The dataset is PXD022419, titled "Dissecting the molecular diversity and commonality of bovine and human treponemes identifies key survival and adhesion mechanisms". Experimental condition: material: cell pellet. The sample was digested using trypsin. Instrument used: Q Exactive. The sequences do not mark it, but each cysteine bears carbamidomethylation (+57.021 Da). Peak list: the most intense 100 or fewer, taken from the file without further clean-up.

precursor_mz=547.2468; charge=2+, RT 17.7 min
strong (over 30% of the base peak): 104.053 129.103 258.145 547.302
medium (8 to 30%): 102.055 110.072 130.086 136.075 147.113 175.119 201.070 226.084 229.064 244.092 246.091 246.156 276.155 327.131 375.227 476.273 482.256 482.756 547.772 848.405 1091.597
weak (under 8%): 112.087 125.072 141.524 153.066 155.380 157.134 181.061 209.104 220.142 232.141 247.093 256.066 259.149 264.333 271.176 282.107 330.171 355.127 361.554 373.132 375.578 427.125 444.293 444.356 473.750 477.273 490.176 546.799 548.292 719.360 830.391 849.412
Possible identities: {"MNENETVEK": "99%"}
Theoretical neutral mass: 1092.4757 Da; Error: +3.0 ppm; Intensity explained: 54%; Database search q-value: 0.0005
Explained peaks:
mz,ion
104.053,immonium M
129.103,y(1)-H2O+
258.145,y(2)-H2O+
147.113,y(1)+
244.092,int(NE)
276.155,y(2)+
848.405,y(7)+
130.086,y(1)-NH3+
476.273,y(4)+
226.084,int(NE-H2O)
246.091,b(2)+
102.055,immonium E
229.064,b(2)-NH3+
375.227,y(3)+
830.391,y(7)-H2O+
719.360,y(6)+
247.093,b(2)+ isotope
259.149,y(2)-H2O+ isotope
477.273,y(4)+ isotope
849.412,y(7)+ isotope